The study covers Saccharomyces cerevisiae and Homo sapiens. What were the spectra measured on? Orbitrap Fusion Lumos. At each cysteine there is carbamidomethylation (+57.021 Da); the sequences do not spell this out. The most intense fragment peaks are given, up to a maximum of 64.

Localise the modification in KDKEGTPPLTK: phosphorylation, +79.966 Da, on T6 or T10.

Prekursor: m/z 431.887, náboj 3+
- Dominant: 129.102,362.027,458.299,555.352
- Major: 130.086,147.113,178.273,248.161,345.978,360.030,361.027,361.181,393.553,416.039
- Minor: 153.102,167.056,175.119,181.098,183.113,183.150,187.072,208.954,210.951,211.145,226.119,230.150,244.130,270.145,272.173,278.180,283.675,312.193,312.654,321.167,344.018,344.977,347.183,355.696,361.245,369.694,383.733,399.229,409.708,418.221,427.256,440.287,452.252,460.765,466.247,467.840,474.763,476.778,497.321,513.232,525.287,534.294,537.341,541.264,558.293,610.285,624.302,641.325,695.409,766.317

The modification lies on T6, hence KDKEGT[+79.9663]PPLTK. Supporting ion data: y2 at 248.161, y4 at 458.299 and y5 at 555.352. Fit: T6, not T10.

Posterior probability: 0.99
Assigned peaks:
129.102 → y1-H2O
130.086 → y1-NH3
147.113 → y1
226.119 → b2-H2O
230.150 → y2-H2O
244.130 → b2
248.161 → y2
278.180 → y5²⁺
312.193 → int PLT
321.167 → b6-H3PO4²⁺
361.245 → y3
369.694 → b7-H3PO4²⁺
399.229 → parent-H3PO4³⁺
418.221 → b8-H3PO4²⁺
440.287 → y4-H2O
458.299 → y4
474.763 → b9-H3PO4²⁺
476.778 → y9-H3PO4²⁺
525.287 → b10-H3PO4²⁺
534.294 → y10-H3PO4²⁺
537.341 → y5-H2O
541.264 → b5-NH3
555.352 → y5
558.293 → b5
641.325 → b6-H3PO4
695.409 → y7-H3PO4